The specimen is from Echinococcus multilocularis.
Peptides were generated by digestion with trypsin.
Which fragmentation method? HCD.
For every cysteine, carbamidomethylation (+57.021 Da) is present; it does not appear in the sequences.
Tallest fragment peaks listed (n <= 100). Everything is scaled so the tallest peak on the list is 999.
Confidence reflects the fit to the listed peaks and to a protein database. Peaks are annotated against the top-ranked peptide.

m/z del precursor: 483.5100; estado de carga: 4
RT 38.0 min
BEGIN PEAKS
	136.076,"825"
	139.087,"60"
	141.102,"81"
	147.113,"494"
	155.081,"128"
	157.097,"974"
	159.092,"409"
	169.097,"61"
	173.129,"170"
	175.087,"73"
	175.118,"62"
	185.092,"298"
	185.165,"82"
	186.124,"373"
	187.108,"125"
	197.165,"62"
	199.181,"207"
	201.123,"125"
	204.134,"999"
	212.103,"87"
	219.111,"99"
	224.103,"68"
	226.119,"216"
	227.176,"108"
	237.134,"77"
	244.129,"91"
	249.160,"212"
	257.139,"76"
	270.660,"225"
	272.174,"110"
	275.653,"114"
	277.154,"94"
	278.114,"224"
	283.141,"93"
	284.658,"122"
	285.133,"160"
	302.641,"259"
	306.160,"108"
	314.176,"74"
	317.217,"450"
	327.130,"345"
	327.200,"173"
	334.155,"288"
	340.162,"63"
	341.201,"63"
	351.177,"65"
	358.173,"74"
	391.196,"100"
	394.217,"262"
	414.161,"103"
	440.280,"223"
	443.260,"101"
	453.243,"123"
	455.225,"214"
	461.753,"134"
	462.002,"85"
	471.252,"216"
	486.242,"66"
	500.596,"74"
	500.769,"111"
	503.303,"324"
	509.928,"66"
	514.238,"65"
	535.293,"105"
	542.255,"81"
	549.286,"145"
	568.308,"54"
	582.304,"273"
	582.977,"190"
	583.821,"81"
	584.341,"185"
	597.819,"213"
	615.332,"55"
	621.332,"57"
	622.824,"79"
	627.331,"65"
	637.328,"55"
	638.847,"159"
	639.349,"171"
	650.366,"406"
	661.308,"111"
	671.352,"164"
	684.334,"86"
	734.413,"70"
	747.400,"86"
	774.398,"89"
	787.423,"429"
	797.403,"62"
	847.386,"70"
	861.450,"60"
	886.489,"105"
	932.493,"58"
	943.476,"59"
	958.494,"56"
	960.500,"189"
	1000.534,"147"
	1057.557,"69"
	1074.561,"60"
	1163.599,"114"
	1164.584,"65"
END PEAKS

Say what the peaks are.
147.113 y1+ +K | 204.134 y2+ +G | 317.217 y3+ +I | 650.366 y5+ +FW | 787.423 y6+ +H | 394.217 y6++ | 886.489 y7+ +V | 1000.534 y8+ +N | 500.769 y8++ | 1163.599 y9+ +Y | 582.304 y9++ | 638.847 y10++ +L | 582.977 y15+++ | 615.332 y16+++ +P | 461.753 y16++++ | 185.092 b2+ +SP | 414.161 b5+ +GGD | 542.255 b6+ +K | 186.124 y2-H2O+ | 187.108 y2-NH3+ | 224.103 b3-H2O+ | 637.328 b7-H2O+ | 157.097 a2+ | 155.081 internal PG | 199.181 internal LL-CO | 212.103 internal PGG | 227.176 internal LL | 237.134 internal VH | 244.129 internal DK | 249.160 internal LY-CO | 257.139 internal HF-CO | 277.154 internal LY | 278.114 internal YN | 285.133 internal HF | 306.160 internal FW-CO | 327.130 internal PGGD | 334.155 internal FW | 351.177 internal NVH | 358.173 internal GGDK | 391.196 internal LYN | 455.225 internal PGGDK | 514.238 internal YNVH | 568.308 internal PGGDKL | 136.076 imm. Y | 159.092 imm. W | 462.002 y16++++ M+1 | 639.349 y10++ M+1

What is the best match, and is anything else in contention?
  SPGGDKLLYNVHFWIGK (0.99)